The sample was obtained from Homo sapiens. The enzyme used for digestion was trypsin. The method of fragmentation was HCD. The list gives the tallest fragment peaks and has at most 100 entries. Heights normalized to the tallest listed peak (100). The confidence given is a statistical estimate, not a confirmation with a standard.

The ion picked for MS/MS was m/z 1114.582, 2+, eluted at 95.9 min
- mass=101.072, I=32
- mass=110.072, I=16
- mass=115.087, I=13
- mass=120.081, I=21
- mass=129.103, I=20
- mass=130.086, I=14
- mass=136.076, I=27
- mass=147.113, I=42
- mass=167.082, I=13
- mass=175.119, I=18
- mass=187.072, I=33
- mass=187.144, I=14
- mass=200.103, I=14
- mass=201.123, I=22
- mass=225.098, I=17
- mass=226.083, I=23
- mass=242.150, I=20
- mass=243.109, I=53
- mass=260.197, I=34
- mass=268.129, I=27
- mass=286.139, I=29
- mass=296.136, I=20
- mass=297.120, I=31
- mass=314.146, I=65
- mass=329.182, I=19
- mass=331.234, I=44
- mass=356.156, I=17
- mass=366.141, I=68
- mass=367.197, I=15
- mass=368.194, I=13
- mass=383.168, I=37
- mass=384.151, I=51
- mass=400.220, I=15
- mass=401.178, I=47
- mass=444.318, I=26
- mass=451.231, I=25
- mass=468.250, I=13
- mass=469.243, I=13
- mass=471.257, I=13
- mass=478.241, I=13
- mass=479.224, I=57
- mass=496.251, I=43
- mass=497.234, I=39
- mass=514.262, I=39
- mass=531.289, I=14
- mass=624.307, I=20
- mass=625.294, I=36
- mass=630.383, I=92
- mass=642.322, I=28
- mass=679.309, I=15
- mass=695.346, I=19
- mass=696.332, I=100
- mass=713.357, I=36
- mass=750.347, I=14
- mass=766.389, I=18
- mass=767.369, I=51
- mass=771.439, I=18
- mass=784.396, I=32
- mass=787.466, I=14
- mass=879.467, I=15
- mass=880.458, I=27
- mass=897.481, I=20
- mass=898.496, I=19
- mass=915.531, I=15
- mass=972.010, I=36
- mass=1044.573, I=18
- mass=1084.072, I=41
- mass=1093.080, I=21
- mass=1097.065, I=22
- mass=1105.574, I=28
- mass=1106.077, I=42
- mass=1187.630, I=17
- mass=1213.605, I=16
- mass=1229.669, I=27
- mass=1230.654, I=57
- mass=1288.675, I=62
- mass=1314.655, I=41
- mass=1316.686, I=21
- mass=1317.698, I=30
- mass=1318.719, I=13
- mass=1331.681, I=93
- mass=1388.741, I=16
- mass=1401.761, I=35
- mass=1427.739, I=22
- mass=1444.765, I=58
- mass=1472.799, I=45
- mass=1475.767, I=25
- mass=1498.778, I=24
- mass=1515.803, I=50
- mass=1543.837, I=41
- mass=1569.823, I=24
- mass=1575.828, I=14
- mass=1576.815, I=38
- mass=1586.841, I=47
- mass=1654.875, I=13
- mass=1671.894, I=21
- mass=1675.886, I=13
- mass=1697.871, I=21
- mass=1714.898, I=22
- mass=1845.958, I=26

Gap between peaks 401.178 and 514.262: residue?
A gap of 113.084 fits leucine or isoleucine (L/I), residue mass 113.084.

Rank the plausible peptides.
QNASLQAAITDAEQR[Deamidated]GELALK
Estimated confidence: near certain, 99%

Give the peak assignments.
696.332 [b7-NH3], 1331.681 [y12], 630.383 [y6], 314.146 [b3], 1444.765 [y13], 243.109 [b2], 767.369 [b8-NH3], 384.151 [b4-NH3], 1515.803 [y14], 401.178 [b4], 1586.841 [y15], 331.234 [y3], 496.251 [b5-H2O], 1106.077 [parent-NH3^2+], 147.113 [y1], 1314.655 [y12-NH3], 497.234 [b5-NH3], 514.262 [b5], 383.168 [b4-H2O], 625.294 [b6-NH3], 713.357 [b7], 260.197 [y2], 187.072 [int DA], 784.396 [b8], 101.072 [a1], 297.120 [b3-NH3], 642.322 [b6], 1105.574 [parent-H2O^2+], 880.458 [b9-NH3], 444.318 [y4], 1498.778 [y14-NH3], 1569.823 [y15-NH3], 226.083 [b2-NH3], 1714.898 [y16], 1427.739 [y13-NH3], 201.123 [int SL], 1697.871 [y16-NH3], 624.307 [b6-H2O], 129.103 [y1-H2O], 242.150 [int LQ], 296.136 [b3-H2O], 897.481 [b9], 329.182 [int SLQ], 898.496 [y8-NH3], 695.346 [b7-H2O], 766.389 [b8-H2O], 1044.573 [y9], 225.098 [b2-H2O], 1213.605 [y11-NH3], 879.467 [b9-H2O], 915.531 [y8], 400.220 [int ASLQ], 130.086 [y1-NH3], 200.103 [int QA], 787.466 [y7]